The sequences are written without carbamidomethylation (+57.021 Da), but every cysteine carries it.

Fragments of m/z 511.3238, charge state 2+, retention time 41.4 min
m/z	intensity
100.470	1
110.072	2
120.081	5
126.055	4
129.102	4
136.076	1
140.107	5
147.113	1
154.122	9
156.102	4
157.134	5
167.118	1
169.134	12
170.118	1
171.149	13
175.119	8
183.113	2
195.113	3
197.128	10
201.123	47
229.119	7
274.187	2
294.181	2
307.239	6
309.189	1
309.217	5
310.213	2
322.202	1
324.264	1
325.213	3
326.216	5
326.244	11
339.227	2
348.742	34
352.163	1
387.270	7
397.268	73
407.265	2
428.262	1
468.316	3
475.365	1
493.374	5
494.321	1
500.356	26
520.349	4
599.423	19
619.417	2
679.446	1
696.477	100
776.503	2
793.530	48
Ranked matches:
- DLPPVLLVR (0.99)
Theoretical neutral mass: 1020.6332 Da; Mass error: -0.1 ppm; Backbone bonds with an ion: 7 of 8; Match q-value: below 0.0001
Interpreted peaks:
- internal PP-CO, 167.118
- internal PV-CO, 169.134
- y1, 175.119
- internal PP, 195.113
- internal PV, 197.128
- a2, 201.123
- b2, 229.119
- y2, 274.187
- internal PPV, 294.181
- internal PVL, 310.213
- internal VLL, 326.244
- y6++, 348.742
- y3, 387.270
- y7++, 397.268
- internal LPPV, 407.265
- y4, 500.356
- internal PPVLL, 520.349
- y5, 599.423
- internal PPVLLV, 619.417
- y6-NH3, 679.446
- y6, 696.477
- y7-NH3, 776.503
- y7, 793.530

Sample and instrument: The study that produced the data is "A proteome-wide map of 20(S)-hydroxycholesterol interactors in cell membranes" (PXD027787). The biological source of the sample is Mus musculus. Sample details: strain: NIH3T3; material: cell lysate; extract: biotinylated 20(S)-hydroxycholesterol probe pulldown. The digesting enzyme was trypsin. The peptide ions were fragmented by HCD.